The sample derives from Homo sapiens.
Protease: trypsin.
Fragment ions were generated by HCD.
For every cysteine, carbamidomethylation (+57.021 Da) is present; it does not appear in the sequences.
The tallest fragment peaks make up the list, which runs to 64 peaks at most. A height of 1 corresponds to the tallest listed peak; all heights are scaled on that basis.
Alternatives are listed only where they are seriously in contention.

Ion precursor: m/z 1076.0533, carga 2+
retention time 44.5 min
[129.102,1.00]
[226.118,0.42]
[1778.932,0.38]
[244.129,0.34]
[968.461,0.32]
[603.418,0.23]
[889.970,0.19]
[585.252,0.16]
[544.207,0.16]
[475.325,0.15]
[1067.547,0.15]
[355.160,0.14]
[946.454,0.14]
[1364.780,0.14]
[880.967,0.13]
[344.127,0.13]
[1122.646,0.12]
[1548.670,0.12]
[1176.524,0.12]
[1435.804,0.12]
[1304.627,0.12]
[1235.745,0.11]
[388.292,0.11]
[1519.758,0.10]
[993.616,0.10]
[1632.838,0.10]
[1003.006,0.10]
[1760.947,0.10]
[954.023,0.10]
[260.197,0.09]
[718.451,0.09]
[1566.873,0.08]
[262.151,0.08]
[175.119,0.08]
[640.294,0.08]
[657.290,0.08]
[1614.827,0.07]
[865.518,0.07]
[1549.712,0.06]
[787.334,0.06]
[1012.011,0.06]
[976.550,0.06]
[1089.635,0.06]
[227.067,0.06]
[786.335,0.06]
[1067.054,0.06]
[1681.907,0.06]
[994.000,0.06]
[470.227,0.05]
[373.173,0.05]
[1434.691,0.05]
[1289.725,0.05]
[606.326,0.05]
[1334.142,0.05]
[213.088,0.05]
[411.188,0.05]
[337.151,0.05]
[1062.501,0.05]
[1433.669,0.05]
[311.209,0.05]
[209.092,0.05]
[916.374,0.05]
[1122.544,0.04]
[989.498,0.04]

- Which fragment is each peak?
  260.197 y2 +LK, 388.292 y3 +K, 475.325 y4 +S, 603.418 y5 +K, 718.451 y6 +D, 865.518 y7 +F, 993.616 y8 +K, 1122.646 y9 +E, 1235.745 y10 +I, 1364.780 y11 +E, 1435.804 y12 +A, 1566.873 y13 +M, 1681.907 y14 +D, 1778.932 y15 +P, 889.970 y15^2+, 954.023 y16^2+ +K, 373.173 b3 +(+42.01)-SDK, 470.227 b4 +P, 585.252 b5 +D, 787.334 b7 +MA, 916.374 b8 +E, 1433.669 b12, 1548.670 b13 +D, 946.454 b16^2+ +KSK, 1003.006 b17^2+ +L, 129.102 y1-18, 1760.947 y15-18, 880.967 y15-18^2+, 227.067 b2-18, 355.160 b3-18, 994.000 b17-18^2+, 1067.054 parent-18^2+, 1067.547 parent-17^2+, 213.088 PD internal, 244.129 DK internal, 344.127 PDM internal, 544.207 PDMAE internal, 657.290 PDMAEI internal

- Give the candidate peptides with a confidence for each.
  (+42.01)-SDKPDMAEIEKFDKSKLK
Estimated confidence: very high

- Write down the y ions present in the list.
  y2, y3, y4, y5, y6, y7, y8, y9, y10, y11, y12, y13, y14, y15 and y16.

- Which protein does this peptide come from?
  Thymosin beta-4 (TMSB4X, P62328), residues 2 to 19.

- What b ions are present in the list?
  b3, b4, b5, b7, b8, b12, b13, b16 and b17.

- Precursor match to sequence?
  Expected m/z 1076.0537; deviation -0.4 ppm.